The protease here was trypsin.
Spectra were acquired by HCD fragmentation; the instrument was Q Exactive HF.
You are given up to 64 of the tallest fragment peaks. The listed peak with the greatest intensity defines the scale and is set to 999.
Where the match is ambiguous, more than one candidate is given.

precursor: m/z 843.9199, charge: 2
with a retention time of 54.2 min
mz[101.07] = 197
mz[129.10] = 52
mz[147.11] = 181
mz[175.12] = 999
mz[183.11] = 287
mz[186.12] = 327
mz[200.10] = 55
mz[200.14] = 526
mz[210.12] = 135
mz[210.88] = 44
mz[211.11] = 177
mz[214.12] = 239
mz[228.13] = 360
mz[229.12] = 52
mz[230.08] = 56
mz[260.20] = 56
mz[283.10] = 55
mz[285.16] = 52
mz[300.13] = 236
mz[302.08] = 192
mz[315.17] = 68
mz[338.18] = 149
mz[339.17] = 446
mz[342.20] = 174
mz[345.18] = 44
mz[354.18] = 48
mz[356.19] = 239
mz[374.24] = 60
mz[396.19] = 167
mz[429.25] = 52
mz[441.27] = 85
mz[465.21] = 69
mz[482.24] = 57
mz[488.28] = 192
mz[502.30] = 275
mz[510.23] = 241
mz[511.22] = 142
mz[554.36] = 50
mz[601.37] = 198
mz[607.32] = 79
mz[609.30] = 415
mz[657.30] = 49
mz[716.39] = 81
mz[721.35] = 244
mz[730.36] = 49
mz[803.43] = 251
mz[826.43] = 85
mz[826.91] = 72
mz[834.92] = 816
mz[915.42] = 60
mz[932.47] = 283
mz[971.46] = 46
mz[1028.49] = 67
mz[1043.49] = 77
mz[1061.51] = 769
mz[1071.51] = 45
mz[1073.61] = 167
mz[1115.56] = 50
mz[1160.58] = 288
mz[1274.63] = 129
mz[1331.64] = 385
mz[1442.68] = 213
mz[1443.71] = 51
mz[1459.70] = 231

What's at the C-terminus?
Residue: lysine (K).

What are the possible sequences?
1) QVQGNVEESDLNNIK [secure, 99%]

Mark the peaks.
parent-H2O++ = 834.92, y9 = 1061.51, a2 = 200.14, b3-NH3 = 339.17, b6-NH3 = 609.30, y12 = 1331.64, b2 = 228.13, internal-NV-CO = 186.12, y10 = 1160.58, y8 = 932.47, y7 = 803.43, y13-H2O++ = 721.35, b5-NH3 = 510.23, internal-NV = 214.12, b3 = 356.19, internal-QGN = 300.13, y13 = 1459.70, y13-NH3 = 1442.68, y5 = 601.37, a1 = 101.07, y4 = 488.28, y1 = 147.11, b2-NH3 = 211.11, b4-NH3 = 396.19, b3-H2O = 338.18, b2-H2O = 210.12, y11 = 1274.63, y6 = 716.39, y9-H2O = 1043.49, y3 = 374.24, y2 = 260.20, y1-H2O = 129.10, internal-VQG = 285.16, internal-VE = 229.12, y13++ = 730.36

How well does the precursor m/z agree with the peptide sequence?
Using the theoretical m/z of 843.9183, one obtains an error of +1.9 ppm.

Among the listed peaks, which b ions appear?
b2 and b3.

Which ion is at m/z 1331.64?
The peak at m/z 1331.64 comes from y12, that is, the last 12 residues (GNVEESDLNNIK), charge 1+.